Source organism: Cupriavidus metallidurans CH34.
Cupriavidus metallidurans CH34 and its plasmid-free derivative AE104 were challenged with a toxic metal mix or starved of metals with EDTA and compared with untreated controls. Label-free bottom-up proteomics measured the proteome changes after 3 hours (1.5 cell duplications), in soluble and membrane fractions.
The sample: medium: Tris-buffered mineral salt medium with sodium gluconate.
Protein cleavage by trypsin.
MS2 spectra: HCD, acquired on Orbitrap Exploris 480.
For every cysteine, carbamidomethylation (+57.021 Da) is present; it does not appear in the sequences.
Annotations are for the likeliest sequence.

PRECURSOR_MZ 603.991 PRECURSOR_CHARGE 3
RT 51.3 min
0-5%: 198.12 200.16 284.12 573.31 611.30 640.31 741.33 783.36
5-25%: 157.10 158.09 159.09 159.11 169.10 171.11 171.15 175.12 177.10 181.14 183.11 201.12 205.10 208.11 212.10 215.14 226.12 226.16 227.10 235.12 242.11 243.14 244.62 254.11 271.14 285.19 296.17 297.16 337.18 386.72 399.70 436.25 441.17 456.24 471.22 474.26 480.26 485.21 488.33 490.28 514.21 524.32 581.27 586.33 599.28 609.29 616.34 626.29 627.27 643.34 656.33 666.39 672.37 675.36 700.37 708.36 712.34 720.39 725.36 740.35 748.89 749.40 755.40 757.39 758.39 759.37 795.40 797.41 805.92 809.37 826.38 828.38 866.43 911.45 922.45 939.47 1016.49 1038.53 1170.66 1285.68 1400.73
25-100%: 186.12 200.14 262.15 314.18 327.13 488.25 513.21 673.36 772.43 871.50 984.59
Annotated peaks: 175.12 [y1 +R] | 262.15 [y2 +S] | 488.25 [y4 +PQ(deam)] | 244.62 [y4(2+)] | 616.34 [y5 +K] | 673.36 [y6 +G] | 337.18 [y6(2+)] | 772.43 [y7 +V] | 386.72 [y7(2+)] | 871.50 [y8 +V] | 436.25 [y8(2+)] | 984.59 [y9 +I] | 1170.66 [y10 +W] | 1285.68 [y11 +D] | 643.34 [y11(2+)] | 700.37 [y12(2+) +N] | 748.89 [y13(2+) +P] | 805.92 [y14(2+) +N] | 200.14 [b2 +AK] | 314.18 [b3 +N] | 640.31 [b6 +PND] | 826.38 [b7 +W] | 939.47 [b8 +I] | 1038.53 [b9 +V] | 158.09 [y1-NH3] | 471.22 [y4-NH3] | 656.33 [y6-NH3] | 755.40 [y7-NH3] | 797.41 [y14-NH3(2+)] | 183.11 [b2-NH3] | 296.17 [b3-H2O] | 297.16 [b3-NH3] | 922.45 [b8-NH3] | 157.10 [internal-VG] | 186.12 [internal-GK] | 212.10 [internal-NP] | 226.16 [internal-KP] | 227.10 [internal-PQ(deam)] | 285.19 [internal-VGK] | 327.13 [internal-PND] | 441.17 [internal-NPND] | 513.21 [internal-PNDW] | 626.29 [internal-PNDWI] | 725.36 [internal-PNDWIV] | 159.09 [W immonium]
Sequences that fit:
#1 AKNPNDWIVVGKPQ(deam)SR [98%]
PTMs: deamidation on Q14 | Chemical formula: C80H128N24O24 | Share of listed intensity explained: 69% | Bond coverage: 13 of 15 | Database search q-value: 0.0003 | Organism: Cupriavidus metallidurans | Observed mass: 1808.951 Da | Order not fixed by the main ion series: A1-K2, P13-Q14